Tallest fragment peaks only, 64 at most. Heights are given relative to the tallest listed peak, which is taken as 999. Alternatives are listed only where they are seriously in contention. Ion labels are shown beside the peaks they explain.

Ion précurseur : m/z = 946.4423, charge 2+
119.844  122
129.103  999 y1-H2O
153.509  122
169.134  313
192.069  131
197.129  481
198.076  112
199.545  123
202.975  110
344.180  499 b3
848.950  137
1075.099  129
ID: ETIYGDSPYDMAALFAK, 60% or another sequence or form, 40%

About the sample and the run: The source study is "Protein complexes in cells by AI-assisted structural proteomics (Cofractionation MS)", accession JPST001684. This one is from Bacillus subtilis subsp. subtilis str. 168. Protease for the digest: trypsin. Data acquired on Q Exactive.